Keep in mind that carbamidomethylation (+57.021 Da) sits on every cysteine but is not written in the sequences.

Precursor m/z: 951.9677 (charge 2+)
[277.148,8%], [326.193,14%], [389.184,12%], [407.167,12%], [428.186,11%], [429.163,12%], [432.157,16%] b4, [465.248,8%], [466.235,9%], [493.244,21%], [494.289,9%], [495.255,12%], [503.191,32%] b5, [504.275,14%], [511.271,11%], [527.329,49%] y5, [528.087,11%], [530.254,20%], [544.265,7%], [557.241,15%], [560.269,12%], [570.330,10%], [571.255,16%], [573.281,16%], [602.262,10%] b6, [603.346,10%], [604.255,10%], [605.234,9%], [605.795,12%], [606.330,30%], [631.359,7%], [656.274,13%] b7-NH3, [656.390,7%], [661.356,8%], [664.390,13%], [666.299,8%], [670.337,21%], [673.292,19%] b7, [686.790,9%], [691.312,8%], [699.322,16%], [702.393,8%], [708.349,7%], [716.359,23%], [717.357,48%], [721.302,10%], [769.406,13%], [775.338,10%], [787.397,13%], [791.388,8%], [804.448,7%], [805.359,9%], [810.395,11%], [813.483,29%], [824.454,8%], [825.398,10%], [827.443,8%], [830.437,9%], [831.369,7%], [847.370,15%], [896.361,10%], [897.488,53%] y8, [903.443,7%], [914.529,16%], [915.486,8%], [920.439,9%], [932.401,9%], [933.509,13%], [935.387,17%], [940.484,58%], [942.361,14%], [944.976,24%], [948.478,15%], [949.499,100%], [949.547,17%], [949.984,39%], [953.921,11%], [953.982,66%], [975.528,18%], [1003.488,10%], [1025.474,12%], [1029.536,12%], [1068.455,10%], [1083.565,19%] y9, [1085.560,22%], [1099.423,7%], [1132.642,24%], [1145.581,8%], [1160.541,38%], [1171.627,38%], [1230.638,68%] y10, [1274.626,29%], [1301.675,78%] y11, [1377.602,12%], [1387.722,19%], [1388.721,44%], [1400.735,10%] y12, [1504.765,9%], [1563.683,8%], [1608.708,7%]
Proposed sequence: ANMDAVAFWNQQPLAAR [highly likely]
Modified residues: none
Chemical formula: C84H127N25O24S
Calculated mass: 1901.9207 Da
Explained intensity: 20%
Bond coverage: 7 of 16
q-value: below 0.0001
Measured neutral mass: 1901.921 Da

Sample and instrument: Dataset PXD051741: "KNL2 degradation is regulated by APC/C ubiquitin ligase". This sample is of Arabidopsis thaliana origin. Experimental condition: extract: IgG bead affinity purification, in-gel tryptic digest. Proteins were proteolysed with trypsin. Analysis was carried out on maXis.